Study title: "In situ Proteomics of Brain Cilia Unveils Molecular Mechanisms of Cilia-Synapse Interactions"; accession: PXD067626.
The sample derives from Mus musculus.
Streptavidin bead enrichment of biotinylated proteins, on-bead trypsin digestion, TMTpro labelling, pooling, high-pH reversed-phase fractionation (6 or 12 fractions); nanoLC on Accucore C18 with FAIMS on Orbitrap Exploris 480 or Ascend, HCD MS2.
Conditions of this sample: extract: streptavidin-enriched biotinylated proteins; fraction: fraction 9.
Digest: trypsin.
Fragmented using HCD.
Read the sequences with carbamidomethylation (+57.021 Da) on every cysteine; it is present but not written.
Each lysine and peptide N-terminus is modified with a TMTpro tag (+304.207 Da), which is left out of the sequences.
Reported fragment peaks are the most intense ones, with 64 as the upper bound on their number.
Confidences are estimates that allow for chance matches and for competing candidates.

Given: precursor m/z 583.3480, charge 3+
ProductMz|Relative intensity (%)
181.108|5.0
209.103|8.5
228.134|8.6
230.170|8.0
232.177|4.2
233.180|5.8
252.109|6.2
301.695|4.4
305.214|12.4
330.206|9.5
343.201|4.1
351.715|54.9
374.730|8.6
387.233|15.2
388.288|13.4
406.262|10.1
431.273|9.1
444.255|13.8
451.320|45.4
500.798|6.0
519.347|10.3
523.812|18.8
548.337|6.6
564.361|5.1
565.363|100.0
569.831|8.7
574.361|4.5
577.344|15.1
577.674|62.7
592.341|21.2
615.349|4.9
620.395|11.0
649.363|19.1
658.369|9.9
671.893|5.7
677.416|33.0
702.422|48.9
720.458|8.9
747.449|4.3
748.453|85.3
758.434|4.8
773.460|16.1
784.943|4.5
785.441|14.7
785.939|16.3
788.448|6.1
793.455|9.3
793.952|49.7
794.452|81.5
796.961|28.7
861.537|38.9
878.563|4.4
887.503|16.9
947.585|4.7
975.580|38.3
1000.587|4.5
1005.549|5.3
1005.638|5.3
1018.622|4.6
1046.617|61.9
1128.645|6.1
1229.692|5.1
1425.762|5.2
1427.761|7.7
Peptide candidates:
  TLTGALNAHNK, probability 99%
Formula: C64[13C]14H132N18[15N]4O22 | Monoisotopic mass: 1747.0238 Da | Precursor error: -0.9 ppm | Backbone bonds with an ion: 10 of 10 | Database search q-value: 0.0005 | Protein: WD repeat-containing protein 11 (Wdr11, Q8K1X1) | Species: Mus musculus | Residues whose order the peaks leave open: none
Peaks accounted for: 181.108 int. AH-CO | 209.103 int. AH | 228.134 int. LN | 252.109 int. HN | 305.214 tag ion | 343.201 y3-NH3++ | 351.715 y3++ | 387.233 y4++ | 406.262 b1+ | 444.255 y5++ | 451.320 y1+ | 500.798 y6++ | 519.347 b2+ | 548.337 y2-NH3+ | 565.363 y2+ | 577.344 parent-H2O+++ | 577.674 parent-NH3+++ | 592.341 b9++ | 615.349 y9++ | 620.395 b3+ | 649.363 b10++ | 671.893 y10++ | 677.416 b4+ | 702.422 y3+ | 720.458 a5+ | 748.453 b5+ | 773.460 y4+ | 861.537 b6+ | 887.503 y5+ | 947.585 a7+ | 975.580 b7+ | 1000.587 y6+ | 1018.622 a8+ | 1046.617 b8+ | 1128.645 y8+ | 1229.692 y9+